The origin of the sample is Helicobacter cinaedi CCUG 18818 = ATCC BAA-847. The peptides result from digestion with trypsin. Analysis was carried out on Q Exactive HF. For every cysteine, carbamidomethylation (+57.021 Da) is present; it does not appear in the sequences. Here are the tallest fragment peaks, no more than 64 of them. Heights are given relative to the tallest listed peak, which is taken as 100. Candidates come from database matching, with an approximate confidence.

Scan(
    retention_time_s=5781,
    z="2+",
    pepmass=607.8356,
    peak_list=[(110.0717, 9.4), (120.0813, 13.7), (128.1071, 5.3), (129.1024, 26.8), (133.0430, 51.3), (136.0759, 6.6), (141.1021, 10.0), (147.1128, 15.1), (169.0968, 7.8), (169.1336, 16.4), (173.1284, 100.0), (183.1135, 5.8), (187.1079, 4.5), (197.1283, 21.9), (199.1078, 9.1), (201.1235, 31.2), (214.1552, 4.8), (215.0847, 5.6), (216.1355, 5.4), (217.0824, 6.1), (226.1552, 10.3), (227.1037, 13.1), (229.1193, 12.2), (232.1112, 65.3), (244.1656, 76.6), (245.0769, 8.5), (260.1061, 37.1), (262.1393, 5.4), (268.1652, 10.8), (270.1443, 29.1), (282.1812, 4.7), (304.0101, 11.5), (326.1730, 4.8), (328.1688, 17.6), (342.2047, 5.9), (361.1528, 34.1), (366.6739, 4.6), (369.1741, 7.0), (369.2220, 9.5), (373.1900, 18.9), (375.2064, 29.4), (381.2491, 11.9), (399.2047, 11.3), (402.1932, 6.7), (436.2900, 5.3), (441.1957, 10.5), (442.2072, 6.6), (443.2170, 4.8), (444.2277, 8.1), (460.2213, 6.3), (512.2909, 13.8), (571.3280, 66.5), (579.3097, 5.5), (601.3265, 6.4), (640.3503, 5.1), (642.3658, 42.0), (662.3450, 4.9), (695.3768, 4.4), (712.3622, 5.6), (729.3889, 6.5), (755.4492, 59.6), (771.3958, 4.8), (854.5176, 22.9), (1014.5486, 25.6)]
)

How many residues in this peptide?
It contains 11 residues.

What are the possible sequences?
{"SICVLAPVMPK": 0.99}

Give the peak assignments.
a2 173.1284 | y2 244.1656 | y5 571.3280 | int CV-CO 232.1112 | y7 755.4492 | immonium C(cam) 133.0430 | y6 642.3658 | int CV 260.1061 | b3 361.1528 | b2 201.1235 | y3 375.2064 | y1-H2O 129.1024 | y9 1014.5486 | y8 854.5176 | int PV 197.1283 | int ICV 373.1900 | int PVM 328.1688 | int PV-CO 169.1336 | y1 147.1128 | int VLAP 381.2491 | int APVM 399.2047 | int APV 268.1652 | y2-H2O 226.1552 | int AP-CO 141.1021 | int CVLA 444.2277 | int AP 169.0968 | b4-H2O 442.2072 | b4 460.2213 | b2-H2O 183.1135 | int LAP 282.1812

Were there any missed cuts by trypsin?
No.

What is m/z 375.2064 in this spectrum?
Peak m/z 375.2064 -> y3: the last 3 residues (MPK), charge 1+.

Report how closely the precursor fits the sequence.
From the calculated m/z, 607.8354, an error of +0.3 ppm follows.